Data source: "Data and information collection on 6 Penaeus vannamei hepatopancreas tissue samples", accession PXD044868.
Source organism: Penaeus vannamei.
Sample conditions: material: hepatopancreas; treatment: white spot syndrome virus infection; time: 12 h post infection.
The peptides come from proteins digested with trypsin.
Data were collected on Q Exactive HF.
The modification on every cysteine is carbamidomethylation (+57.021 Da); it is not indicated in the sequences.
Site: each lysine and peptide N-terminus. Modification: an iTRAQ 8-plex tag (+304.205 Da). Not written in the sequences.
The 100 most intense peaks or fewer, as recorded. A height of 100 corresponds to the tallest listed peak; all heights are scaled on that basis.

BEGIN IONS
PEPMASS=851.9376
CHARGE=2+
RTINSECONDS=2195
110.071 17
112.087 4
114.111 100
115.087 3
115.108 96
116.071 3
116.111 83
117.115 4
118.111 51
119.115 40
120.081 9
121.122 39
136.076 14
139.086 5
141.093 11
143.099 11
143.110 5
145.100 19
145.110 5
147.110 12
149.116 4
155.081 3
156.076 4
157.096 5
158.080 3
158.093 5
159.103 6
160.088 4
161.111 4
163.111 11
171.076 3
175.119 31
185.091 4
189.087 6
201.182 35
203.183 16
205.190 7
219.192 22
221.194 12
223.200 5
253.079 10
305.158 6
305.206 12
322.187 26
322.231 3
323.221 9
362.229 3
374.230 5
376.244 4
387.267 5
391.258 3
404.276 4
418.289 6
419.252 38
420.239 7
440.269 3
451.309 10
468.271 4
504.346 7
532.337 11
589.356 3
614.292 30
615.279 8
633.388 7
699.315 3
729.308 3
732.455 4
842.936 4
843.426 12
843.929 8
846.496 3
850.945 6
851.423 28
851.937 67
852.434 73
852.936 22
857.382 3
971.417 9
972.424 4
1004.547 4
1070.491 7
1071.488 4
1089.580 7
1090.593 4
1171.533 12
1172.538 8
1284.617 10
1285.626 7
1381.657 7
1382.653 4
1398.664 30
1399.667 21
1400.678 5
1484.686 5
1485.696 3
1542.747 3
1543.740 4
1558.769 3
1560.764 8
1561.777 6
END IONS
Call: NLTVNQDYEFR
Match confidence: confident
Lower-ranked matches: none found
Mods: only the fixed ones
Bond coverage: 8 of 10
Protein match: Projectin (C7M84_009914, A0A423T5F8)
Order not fixed by the main ion series: Q6-D7, Y8-E9
What each peak is:
- 112.087: imm R-NH3
- 114.111: reporter ion
- 115.108: reporter ion
- 116.111: reporter ion
- 117.115: reporter ion
- 118.111: reporter ion
- 119.115: reporter ion
- 121.122: reporter ion
- 136.076: imm Y
- 158.093: y1-NH3
- 175.119: y1
- 305.158: y2-NH3
- 322.187: y2
- 391.258: a1
- 419.252: b1
- 504.346: a2
- 532.337: b2
- 614.292: y4
- 633.388: b3
- 732.455: b4
- 842.936: p-H2O²⁺
- 843.426: p-NH3²⁺
- 843.929: p-NH3²⁺ iso1
- 846.496: b5
- 851.937: p²⁺
- 852.434: p²⁺ iso1
- 852.936: p²⁺ iso2
- 857.382: y6
- 971.417: y7
- 972.424: y7 iso1
- 1070.491: y8
- 1071.488: y8 iso1
- 1089.580: b7
- 1090.593: b7 iso1
- 1171.533: y9
- 1172.538: y9 iso1
- 1284.617: y10
- 1285.626: y10 iso1